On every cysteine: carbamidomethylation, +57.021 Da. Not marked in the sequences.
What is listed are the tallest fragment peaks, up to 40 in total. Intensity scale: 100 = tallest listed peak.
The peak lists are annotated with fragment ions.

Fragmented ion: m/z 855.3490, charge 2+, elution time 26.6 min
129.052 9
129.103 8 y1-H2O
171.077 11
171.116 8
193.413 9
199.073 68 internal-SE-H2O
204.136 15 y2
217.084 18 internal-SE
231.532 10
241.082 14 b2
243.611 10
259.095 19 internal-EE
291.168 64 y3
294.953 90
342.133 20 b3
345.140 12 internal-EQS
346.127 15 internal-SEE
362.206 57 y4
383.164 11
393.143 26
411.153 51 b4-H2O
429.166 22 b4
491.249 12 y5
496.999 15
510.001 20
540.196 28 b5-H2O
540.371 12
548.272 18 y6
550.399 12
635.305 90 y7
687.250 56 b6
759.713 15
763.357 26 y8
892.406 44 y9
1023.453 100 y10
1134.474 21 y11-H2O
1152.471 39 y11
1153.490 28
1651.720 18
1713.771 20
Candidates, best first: {"[-17.0265]-QETSEEMEQSGEASGK": "very high, 99%"}
Mods: cyclisation to pyroglutamate on the N-terminus | Calculated mass: 1708.6734 Da | Precursor error: +5.9 ppm | Matched intensity: 72% | Protein: PiggyBac transposable element-derived protein 1 (PGBD1, Q96JS3) | Position in protein: 272-287 | Order taken from the database: Q1-E2, G15-K16

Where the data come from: Source organism: Homo sapiens. The digestion used trypsin. Fragmentation method: HCD.